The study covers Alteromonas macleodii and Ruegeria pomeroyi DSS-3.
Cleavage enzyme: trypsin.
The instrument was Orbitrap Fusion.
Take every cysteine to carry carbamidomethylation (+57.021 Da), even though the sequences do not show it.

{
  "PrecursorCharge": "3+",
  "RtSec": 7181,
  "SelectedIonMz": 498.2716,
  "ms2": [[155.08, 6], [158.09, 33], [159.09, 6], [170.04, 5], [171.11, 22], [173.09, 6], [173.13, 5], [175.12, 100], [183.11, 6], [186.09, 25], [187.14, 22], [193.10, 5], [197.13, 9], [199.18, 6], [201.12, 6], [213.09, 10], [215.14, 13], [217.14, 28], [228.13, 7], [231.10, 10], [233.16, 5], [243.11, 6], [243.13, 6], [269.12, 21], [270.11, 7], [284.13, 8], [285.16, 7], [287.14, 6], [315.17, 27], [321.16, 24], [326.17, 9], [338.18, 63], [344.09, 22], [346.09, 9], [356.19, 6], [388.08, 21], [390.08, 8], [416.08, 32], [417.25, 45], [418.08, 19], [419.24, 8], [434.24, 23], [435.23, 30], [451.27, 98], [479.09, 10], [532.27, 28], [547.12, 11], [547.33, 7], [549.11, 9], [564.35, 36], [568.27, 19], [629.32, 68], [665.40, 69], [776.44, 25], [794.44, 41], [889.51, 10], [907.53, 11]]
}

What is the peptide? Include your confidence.
* GLNATEIETLLYR [confident, 99%]

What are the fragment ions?
155.08 -> int(AT-H2O), 158.09 -> y1-NH3, 171.11 -> b2, 173.09 -> int(AT), 175.12 -> y1, 186.09 -> int(NA), 187.14 -> int(TL-CO), 197.13 -> int(TL-H2O), 213.09 -> int(TE-H2O), 215.14 -> int(TL), 228.13 -> int(LN), 231.10 -> int(TE), 243.13 -> int(EI), 269.12 -> int(NAT-H2O), 285.16 -> b3, 287.14 -> int(NAT), 321.16 -> y2-NH3, 338.18 -> y2, 356.19 -> b4, 434.24 -> y3-NH3, 451.27 -> y3, 547.33 -> y4-NH3, 564.35 -> y4, 568.27 -> b6-H2O, 665.40 -> y5, 776.44 -> y6-H2O, 794.44 -> y6, 889.51 -> y7-H2O, 907.53 -> y7

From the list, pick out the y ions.
y1, y2, y3, y4, y5, y6 and y7.

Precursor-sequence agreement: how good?
-0.2 ppm, based on a calculated m/z of 498.2717.

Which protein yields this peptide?
Acetate kinase (ackA, Q5LWR6, Ruegeria pomeroyi), residues 258 to 270.